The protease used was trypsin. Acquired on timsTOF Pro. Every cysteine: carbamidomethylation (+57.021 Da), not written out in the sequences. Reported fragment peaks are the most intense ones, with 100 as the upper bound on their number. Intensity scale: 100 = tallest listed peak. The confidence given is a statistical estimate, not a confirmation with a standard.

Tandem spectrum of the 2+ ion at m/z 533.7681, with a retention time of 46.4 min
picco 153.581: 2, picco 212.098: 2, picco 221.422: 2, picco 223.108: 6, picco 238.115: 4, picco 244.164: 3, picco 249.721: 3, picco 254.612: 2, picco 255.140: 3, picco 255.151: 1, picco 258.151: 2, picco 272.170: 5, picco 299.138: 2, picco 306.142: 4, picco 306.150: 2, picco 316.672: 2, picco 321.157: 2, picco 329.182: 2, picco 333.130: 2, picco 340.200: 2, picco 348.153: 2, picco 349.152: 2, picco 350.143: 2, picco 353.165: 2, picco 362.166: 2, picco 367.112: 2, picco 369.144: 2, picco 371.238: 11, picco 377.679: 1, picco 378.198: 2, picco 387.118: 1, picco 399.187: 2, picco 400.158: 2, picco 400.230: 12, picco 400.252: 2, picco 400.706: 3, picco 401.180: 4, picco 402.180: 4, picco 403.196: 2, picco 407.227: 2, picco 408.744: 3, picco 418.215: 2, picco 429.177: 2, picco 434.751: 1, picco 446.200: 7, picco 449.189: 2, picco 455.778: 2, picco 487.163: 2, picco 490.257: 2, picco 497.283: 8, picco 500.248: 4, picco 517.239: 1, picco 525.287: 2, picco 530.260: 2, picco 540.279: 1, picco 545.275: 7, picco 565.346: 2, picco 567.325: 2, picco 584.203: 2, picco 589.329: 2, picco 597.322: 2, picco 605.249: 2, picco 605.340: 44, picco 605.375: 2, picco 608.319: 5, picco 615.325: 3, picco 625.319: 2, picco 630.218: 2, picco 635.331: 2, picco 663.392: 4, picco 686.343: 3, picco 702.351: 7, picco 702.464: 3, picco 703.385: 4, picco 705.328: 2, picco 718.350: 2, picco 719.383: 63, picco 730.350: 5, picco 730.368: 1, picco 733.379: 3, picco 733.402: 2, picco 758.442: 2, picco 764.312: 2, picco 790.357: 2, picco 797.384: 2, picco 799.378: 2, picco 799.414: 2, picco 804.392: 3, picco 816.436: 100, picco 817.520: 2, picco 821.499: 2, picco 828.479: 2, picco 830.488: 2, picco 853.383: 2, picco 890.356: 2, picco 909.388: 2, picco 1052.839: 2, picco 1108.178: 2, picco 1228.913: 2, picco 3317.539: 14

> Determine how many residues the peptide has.
9 residues.

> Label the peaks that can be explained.
y2 +PR = 272.170, y3 +V = 371.238, y5 +AY = 605.340, y6 +N = 719.383, y7 +P = 816.436, y8 2+ +Y = 490.257, b3 +SYP = 348.153, y6-NH3 = 702.351, y7-NH3 = 799.414, a2 = 223.108, int NAY = 349.152, int YPNA = 446.200, int PNAYV = 545.275

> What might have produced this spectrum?
SYPNAYVPR
Reliability: 0.99

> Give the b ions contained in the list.
b3.

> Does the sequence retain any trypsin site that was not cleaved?
None.

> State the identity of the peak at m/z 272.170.
The peak at m/z 272.170 is the ion y2, which here means the last 2 residues (PR), charge 1+.

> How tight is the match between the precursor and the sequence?
-2.5 ppm, based on a calculated m/z of 533.7694.